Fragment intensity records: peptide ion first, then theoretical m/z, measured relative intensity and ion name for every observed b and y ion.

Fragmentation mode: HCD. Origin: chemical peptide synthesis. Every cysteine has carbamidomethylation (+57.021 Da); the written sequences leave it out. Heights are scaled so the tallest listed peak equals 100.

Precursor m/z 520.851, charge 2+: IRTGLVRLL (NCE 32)
132.102/8 y1
245.186/7 y2
270.192/7 b2
271.176/2 b5++
398.761/35 b7++
455.303/5 b8++
464.309/100 y8++
500.355/5 y4
541.346/8 b5
640.414/9 b6
670.461/12 y6
771.509/43 y7

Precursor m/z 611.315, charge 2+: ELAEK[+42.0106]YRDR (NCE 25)
175.119/100 y1
243.134/11 b2
290.146/9 y2
314.171/3 b3
390.212/42 y5++
454.733/6 y6++
490.251/17 y7++
546.793/81 y8++
609.310/5 y4
613.319/3 b5
932.484/8 b7
979.496/7 y7
1047.510/93 b8

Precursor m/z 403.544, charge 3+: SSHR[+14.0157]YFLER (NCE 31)
175.071/10 b2
175.119/38 y1
241.627/8 b4++
304.162/16 y2
312.130/2 b3
323.159/4 b5++
396.693/3 b6++
417.246/37 y3
449.251/48 y6++
482.247/6 b4
517.780/100 y7++
561.296/56 y8++
564.314/23 y4
645.310/1 b5
727.377/25 y5
792.379/2 b6

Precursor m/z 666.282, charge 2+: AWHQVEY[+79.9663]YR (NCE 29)
175.119/7 y1
395.183/20 b3
523.241/12 b4
537.724/100 y7++
581.212/9 y3
622.310/10 b5
630.763/10 y8++
710.255/10 y4
809.323/30 y5
937.382/12 y6
1074.440/12 y7

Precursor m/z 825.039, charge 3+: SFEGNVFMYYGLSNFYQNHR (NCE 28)
175.119/41 y1
235.108/80 b2
312.178/7 y2
364.150/11 b3
426.221/25 y3
535.215/10 b5
554.279/13 y4
618.299/27 y10++
634.283/12 b6
699.831/40 y11++
717.343/36 y5
781.352/64 b7
846.883/51 y13++
864.411/10 y6
920.417/100 y14++
969.951/24 y15++
978.454/39 y7
1055.484/64 y17++
1065.486/54 y8
1120.005/65 y18++
1235.592/52 y10
1398.655/33 y11
1561.718/12 y12

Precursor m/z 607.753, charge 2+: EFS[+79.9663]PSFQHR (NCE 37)
175.119/74 y1
277.118/4 b2
294.156/6 y4++
312.178/45 y2
337.672/5 y5++
386.198/31 y6++
440.236/46 y3
444.117/2 b3
587.305/84 y4
674.337/100 y5
771.390/92 y6